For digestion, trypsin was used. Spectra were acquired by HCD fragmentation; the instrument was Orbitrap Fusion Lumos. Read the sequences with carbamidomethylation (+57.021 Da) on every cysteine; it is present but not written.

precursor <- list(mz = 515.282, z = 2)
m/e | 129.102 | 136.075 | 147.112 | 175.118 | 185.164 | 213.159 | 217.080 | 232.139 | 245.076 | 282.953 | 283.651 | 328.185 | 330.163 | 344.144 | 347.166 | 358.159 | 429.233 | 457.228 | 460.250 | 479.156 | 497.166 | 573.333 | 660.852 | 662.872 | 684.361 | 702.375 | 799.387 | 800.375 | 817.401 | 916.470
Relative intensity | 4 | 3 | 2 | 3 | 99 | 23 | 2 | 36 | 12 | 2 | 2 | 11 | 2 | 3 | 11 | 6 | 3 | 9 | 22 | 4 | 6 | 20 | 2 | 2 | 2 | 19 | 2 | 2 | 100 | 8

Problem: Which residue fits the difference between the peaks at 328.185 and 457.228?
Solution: The observed gap, 129.043, agrees with the residue mass of glutamate (E), 129.043.

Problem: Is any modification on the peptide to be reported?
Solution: None to report.

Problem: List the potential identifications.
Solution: LVDEIIDGR
Conf.: 99%

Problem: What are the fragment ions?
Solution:
* 817.401 = y7
* 185.164 = a2
* 232.139 = y2
* 213.159 = b2
* 460.250 = y4
* 573.333 = y5
* 702.375 = y6
* 245.076 = internal DE
* 328.185 = b3
* 347.166 = y3
* 457.228 = b4
* 916.470 = y8
* 358.159 = internal DEI
* 429.233 = a4
* 344.144 = internal VDE
* 175.118 = y1
* 800.375 = y7-NH3
* 799.387 = y7-H2O
* 217.080 = internal DE-CO
* 684.361 = y6-H2O

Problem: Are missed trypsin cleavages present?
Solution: No, none.

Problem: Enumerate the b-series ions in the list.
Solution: b2, b3 and b4.

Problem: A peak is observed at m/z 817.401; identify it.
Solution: Assignment for m/z 817.401: y7, i.e. the last 7 residues (DEIIDGR), charge 1+.

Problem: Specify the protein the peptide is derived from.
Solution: Ribonucleoside-diphosphate reductase subunit alpha 1 (nrdE1, P0CG99), residues 156 to 164.